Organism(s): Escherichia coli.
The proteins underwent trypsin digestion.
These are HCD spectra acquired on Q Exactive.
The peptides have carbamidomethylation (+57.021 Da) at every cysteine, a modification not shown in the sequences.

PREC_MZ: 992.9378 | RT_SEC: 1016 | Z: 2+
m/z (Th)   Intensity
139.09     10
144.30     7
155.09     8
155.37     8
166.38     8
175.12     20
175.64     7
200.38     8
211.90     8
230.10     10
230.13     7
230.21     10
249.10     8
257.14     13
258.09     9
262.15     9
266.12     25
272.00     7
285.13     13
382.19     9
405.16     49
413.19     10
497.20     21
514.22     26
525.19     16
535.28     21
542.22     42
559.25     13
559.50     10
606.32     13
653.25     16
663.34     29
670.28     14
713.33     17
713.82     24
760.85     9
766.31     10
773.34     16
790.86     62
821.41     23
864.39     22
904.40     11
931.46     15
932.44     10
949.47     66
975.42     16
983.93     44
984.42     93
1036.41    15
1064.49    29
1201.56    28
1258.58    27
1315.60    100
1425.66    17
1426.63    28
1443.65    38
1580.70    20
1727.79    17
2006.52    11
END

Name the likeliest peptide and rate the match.
- CPFHQGGHDQSAGAGTTTR, probability 0.99

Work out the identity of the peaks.
y1 = 175.12 | y5 = 535.28 | y6 = 606.32 | y7 = 663.34 | y9 = 821.41 | y10 = 949.47 | y11 = 1064.49 | y12 = 1201.56 | y13 = 1258.58 | y14 = 1315.60 | y15 = 1443.65 | y16 = 1580.70 | y16(2+) = 790.86 | y17 = 1727.79 | y17(2+) = 864.39 | b2 = 258.09 | b3 = 405.16 | b4 = 542.22 | b5 = 670.28 | b9 = 1036.41 | y10-H2O = 931.46 | y10-NH3 = 932.44 | y15-H2O = 1425.66 | y15-NH3 = 1426.63 | y15-H2O(2+) = 713.33 | y15-NH3(2+) = 713.82 | y18-NH3(2+) = 904.40 | b5-NH3 = 653.25 | b7-H2O = 766.31 | a2 = 230.10 | a4 = 514.22 | p-H2O(2+) = 983.93 | p-NH3(2+) = 984.42 | internal-FH-CO = 257.14 | internal-HQ = 266.12 | internal-FH = 285.13 | internal-PFH = 382.19 | internal-FHQ = 413.19

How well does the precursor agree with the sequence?
Theoretical m/z = 992.9376, thus error = +0.2 ppm.

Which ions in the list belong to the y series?
y1, y5, y6, y7, y9, y10, y11, y12, y13, y14, y15, y16 and y17.

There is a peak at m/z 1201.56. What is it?
That's y12 at m/z 1201.56, in other words the last 12 residues (HDQSAGAGTTTR), charge 1+.